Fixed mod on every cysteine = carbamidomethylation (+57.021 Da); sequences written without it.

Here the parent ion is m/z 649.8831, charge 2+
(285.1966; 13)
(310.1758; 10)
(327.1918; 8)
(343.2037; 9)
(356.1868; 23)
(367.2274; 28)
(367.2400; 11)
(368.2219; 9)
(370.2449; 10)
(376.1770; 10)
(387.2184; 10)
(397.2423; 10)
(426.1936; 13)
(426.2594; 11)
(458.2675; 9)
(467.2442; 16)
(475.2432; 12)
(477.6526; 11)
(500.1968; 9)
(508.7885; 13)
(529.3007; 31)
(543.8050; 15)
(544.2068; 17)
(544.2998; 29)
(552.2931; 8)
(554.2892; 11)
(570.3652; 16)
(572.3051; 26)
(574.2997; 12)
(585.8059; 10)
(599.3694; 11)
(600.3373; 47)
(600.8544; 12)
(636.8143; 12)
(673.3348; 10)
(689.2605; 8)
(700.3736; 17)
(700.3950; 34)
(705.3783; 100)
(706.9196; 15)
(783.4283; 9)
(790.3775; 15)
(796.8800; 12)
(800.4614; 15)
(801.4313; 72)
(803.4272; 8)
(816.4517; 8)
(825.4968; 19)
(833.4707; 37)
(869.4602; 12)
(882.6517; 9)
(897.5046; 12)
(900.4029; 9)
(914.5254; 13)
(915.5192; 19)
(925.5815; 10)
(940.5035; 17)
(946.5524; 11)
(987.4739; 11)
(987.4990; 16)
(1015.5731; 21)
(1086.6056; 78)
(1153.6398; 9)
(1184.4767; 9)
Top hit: VLATLTKPVGGDK - 50%; alternatively VLATITKPVGGDK - 50%
Precursor neutral mass: 1297.752 Da
Peak annotations, assuming the first: [(367.2400, "b4-H2O"), (376.1770, "y4"), (387.2184, "int ATLT"), (426.1936, "int PVGGD"), (475.2432, "y5"), (543.8050, "y11 2+"), (554.2892, "y6-H2O"), (572.3051, "y6"), (599.3694, "b6"), (600.3373, "y12 2+"), (700.3950, "y7"), (783.4283, "y8-H2O"), (801.4313, "y8"), (897.5046, "y9-NH3"), (914.5254, "y9"), (1015.5731, "y10"), (1086.6056, "y11")]

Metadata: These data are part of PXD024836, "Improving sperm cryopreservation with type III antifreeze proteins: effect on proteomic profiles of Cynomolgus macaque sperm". Proteolysis: trypsin. The peptides were measured on timsTOF Pro.